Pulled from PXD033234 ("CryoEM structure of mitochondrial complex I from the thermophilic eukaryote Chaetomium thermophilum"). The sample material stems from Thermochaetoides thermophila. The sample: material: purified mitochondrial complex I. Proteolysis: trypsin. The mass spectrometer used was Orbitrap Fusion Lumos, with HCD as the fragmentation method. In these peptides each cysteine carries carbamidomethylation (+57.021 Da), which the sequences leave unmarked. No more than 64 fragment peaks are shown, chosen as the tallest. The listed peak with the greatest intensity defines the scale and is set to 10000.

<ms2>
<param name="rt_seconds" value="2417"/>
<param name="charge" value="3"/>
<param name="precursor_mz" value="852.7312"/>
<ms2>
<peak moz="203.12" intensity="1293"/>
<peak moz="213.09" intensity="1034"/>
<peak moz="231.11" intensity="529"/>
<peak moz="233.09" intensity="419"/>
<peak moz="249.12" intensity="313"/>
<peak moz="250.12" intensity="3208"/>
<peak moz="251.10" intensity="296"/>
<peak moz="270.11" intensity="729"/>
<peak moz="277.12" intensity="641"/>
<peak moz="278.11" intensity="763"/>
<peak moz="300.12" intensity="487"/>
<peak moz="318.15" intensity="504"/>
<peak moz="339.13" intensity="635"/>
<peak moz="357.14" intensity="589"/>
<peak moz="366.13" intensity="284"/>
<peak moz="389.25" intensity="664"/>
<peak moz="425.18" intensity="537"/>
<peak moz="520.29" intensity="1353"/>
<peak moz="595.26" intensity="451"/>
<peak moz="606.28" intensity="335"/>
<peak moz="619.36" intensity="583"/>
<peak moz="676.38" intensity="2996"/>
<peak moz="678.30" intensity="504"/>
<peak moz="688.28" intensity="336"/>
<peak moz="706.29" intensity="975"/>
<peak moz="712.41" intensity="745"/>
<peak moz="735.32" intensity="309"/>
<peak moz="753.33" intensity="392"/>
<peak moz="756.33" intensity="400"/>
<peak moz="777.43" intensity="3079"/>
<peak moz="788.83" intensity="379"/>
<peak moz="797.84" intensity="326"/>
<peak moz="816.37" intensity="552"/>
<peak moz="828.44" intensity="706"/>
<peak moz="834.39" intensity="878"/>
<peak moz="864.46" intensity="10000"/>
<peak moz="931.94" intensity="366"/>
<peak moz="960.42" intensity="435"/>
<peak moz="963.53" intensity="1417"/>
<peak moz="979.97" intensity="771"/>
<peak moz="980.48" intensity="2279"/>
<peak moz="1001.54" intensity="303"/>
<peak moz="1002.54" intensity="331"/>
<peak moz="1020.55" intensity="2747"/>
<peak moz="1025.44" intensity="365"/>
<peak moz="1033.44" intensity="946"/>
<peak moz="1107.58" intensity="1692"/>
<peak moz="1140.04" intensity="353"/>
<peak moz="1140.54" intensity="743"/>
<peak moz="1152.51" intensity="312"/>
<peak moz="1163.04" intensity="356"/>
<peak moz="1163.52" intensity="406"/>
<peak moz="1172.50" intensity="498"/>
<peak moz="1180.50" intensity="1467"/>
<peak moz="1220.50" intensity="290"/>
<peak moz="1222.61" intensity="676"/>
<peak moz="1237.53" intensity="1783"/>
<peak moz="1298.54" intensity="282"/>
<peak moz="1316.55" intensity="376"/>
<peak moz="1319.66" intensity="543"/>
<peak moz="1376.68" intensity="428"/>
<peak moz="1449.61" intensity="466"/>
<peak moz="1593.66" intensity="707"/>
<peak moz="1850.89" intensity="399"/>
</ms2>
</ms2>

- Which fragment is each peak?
  389.25 = y3 +TLR | 520.29 = y4 +M | 619.36 = y5 +V | 676.38 = y6 +G | 777.43 = y7 +T | 864.46 = y8 +S | 963.53 = y9 +V | 1020.55 = y10 +G | 1107.58 = y11 +S | 1222.61 = y12 +D | 1319.66 = y13 +P | 1376.68 = y14 +G | 1850.89 = y18 | 1140.04 = y22^2 | 278.11 = b2 +NY | 425.18 = b3 +F | 706.29 = b6 +GSH | 1033.44 = b9 +PTE | 1180.50 = b10 +F | 1237.53 = b11 +G | 1449.61 = b13 +PD | 1593.66 = b15 +SG | 1002.54 = y10-H2O | 688.28 = b6-H2O | 1220.50 = b11-NH3 | 960.42 = b19-H2O^2 | 250.12 = a2 | 678.30 = a6 | 1152.51 = a10 | 203.12 = int(VM-CO) | 213.09 = int(PD) | 231.11 = int(VM) | 249.12 = int(EF-CO) | 270.11 = int(GPD) | 277.12 = int(EF) | 300.12 = int(PDS) | 357.14 = int(GPDS) | 1140.54 = y22^2 isotope

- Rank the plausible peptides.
  NYFGSHPTEFGPDSGVSTGVMTLR
Reliability: near certain, 99%
Alternative assignments: n/a